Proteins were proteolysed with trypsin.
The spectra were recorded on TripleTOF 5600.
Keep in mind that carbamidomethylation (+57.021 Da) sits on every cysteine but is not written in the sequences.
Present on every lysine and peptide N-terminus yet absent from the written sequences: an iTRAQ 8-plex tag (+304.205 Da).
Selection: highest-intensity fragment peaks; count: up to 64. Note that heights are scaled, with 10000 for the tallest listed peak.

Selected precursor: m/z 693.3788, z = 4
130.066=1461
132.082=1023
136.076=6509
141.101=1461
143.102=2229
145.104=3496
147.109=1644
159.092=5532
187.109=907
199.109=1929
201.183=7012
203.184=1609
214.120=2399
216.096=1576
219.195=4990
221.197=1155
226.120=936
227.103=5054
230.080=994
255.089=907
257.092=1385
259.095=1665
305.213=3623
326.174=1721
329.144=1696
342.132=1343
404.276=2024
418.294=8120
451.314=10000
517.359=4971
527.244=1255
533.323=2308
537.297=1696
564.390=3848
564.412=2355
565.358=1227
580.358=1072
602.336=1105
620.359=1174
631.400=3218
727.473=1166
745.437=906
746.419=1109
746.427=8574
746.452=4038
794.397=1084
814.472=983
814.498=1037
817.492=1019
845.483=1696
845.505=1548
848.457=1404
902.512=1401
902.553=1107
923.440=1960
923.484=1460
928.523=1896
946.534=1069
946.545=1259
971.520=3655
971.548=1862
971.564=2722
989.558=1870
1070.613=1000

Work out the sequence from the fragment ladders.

A precursor at m/z 693.3788 with charge 4+ means a neutral mass of 2769.486 Da.

The y ladder begins at 19.018 (water plus a proton) and is read from the C-terminus:
y1 451.314: +432.296 = K(+304.21)
y2 564.412: +113.098 = L/I
y3 727.473: +163.061 = Y
y4 814.498: +87.025 = S
y5 928.523: +114.025 = N
Delta (MH+ - last y): 1841.97 = a stretch that the mass alone does not identify

b series, read from the N-terminus, beginning at a proton (1.007):
b1 418.294: +417.287 = L/I with the terminal +304.21
b2 517.359: +99.065 = V
b3 631.400: +114.041 = N
b4 746.427: +115.027 = D
b5 845.505: +99.078 = V
b6 902.512: +57.007 = G
b7 989.558: +87.046 = S

Between the cleavages of b 989.558 and y 928.523, by the precursor mass: 853.42 = a stretch that the mass alone does not identify

So far the sequence reads LVNDVGS<gap 853.42>NSYLK, with masses in place of the unread parts. I and L are not distinguished.

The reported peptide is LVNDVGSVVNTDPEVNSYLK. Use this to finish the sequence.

Gap 853.42 -> VVNTDPEV (853.418)
Its calculated mass is 2769.501 Da, and the precursor gives 2769.486.

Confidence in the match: 0.99
Peak identities: 451.314 [y1], 564.412 [y2], 727.473 [y3], 814.498 [y4], 928.523 [y5], 418.294 [b1], 517.359 [b2], 631.400 [b3], 746.427 [b4], 845.505 [b5], 902.512 [b6], 989.558 [b7], 971.548 [b7-H2O], 1070.613 [b8-H2O], 329.144 [internal VND], 527.244 [internal PEVNS], 136.076 [immonium Y]